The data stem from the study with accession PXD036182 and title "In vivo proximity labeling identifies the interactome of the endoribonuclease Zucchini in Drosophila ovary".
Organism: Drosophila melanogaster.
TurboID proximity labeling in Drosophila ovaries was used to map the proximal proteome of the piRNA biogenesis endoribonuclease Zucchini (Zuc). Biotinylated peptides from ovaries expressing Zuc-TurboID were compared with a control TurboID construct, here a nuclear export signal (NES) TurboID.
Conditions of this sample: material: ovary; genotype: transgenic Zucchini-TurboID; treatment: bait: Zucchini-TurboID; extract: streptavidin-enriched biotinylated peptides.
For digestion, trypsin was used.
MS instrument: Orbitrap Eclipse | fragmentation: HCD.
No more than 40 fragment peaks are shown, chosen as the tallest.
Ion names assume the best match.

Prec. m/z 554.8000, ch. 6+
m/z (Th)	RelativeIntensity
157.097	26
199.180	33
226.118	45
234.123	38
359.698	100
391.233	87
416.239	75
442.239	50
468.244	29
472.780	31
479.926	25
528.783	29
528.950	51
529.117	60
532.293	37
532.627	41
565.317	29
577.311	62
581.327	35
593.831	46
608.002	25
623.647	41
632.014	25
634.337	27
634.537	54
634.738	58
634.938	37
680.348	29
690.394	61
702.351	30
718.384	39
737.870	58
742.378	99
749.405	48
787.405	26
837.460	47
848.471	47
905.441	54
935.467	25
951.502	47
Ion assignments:
442.24 y4
742.38 y7 +TAQ
905.44 y8 +Y
702.35 y14^2
737.87 y15^2 +A
787.41 y16^2 +V
623.65 y19^3 +SAH
680.35 y21^3 +GI
528.78 y31^6
157.10 b2 +GV
468.24 int(PQEI)
581.33 int(PQEII)
718.38 int(PQEIIH)
528.95 y31^6 M+1
529.12 y31^6 M+2
Match: GVPQEIIHLIGQGISAHVAGAAGNKYTAQTGHK (90%)
Modifications: none; Molecular formula: C146H235N45O44; Share of listed intensity explained: 36%; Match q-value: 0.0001; Order not shown by the fragments: G1-V2, P3-Q12, G13-I14, S15-H17, G20-K25, T27-Q29, T30-K33